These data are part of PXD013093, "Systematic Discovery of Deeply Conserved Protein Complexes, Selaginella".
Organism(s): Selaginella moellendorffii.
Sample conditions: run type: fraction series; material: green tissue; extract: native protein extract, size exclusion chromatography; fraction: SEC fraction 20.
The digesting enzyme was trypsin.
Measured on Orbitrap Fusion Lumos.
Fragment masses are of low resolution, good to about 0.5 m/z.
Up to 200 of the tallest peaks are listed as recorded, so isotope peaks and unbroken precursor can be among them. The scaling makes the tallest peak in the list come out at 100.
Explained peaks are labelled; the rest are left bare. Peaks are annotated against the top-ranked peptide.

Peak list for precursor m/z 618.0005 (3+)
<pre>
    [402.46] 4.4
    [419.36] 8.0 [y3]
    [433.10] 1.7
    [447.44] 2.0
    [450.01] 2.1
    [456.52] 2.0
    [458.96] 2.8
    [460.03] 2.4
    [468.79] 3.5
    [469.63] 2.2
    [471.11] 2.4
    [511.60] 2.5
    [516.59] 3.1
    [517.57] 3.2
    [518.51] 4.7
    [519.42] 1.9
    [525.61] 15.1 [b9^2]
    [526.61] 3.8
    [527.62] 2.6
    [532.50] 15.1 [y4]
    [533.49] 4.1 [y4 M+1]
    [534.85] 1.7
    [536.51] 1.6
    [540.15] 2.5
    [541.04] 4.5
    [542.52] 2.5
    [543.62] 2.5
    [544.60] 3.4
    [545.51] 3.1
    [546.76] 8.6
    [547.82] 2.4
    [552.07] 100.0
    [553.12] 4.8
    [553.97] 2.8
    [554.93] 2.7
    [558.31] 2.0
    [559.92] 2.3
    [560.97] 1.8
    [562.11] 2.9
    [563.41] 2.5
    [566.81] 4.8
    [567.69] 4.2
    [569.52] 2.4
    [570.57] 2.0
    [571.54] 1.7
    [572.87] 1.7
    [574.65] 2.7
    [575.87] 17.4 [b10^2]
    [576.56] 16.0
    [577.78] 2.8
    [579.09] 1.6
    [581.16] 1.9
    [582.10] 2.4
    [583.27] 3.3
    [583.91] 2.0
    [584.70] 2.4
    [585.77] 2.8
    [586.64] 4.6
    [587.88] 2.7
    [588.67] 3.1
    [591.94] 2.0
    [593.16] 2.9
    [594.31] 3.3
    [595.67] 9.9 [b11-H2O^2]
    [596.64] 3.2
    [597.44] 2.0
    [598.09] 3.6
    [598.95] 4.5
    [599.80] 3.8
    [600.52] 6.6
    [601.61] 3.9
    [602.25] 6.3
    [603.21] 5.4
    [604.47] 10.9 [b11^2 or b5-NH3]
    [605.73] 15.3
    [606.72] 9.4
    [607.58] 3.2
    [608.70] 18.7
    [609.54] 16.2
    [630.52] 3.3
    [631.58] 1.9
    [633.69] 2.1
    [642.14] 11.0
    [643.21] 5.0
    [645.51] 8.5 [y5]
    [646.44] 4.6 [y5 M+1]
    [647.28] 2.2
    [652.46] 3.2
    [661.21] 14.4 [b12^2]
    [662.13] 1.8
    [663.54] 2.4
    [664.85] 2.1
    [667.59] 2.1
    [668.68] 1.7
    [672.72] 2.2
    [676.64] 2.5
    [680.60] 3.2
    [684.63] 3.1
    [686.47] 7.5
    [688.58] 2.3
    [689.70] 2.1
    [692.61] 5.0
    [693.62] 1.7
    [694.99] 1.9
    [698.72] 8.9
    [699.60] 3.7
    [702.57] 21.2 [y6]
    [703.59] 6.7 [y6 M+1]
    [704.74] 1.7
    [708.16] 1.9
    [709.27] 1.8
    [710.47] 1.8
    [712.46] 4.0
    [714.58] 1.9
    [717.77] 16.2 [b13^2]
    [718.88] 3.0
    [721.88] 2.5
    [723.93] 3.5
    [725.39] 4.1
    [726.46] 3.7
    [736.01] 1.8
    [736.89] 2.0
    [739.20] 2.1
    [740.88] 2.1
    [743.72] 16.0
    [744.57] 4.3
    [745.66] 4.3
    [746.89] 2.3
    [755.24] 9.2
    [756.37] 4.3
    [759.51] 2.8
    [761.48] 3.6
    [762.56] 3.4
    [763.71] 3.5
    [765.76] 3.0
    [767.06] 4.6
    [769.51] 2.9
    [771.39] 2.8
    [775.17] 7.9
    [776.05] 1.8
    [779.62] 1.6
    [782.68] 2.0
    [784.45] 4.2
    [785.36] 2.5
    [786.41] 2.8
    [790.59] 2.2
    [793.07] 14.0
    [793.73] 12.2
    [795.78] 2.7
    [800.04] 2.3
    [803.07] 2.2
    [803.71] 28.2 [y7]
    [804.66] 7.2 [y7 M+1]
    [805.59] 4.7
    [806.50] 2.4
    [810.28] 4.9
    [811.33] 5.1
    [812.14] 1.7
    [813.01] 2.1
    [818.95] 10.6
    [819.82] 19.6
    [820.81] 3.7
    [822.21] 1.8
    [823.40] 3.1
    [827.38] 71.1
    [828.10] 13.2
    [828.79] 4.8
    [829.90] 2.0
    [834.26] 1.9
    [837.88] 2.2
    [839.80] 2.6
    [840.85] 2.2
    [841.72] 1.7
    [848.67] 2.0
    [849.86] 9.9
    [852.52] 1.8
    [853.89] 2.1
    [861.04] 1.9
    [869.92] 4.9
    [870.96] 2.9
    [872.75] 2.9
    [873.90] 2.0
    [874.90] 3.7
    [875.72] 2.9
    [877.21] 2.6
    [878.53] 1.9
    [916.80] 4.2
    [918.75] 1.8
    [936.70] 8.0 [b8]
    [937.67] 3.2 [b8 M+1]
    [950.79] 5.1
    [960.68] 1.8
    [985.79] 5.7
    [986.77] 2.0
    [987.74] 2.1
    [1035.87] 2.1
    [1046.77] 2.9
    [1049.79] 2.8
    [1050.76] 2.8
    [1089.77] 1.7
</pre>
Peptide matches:
#1 LHQELDSLITGIIDER (99%)
Mods: none
Bonds covered: 6 of 15
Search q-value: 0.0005
Precursor neutral mass: 1850.980 Da
Residues the ladder does not order: L1-L8, D14-R16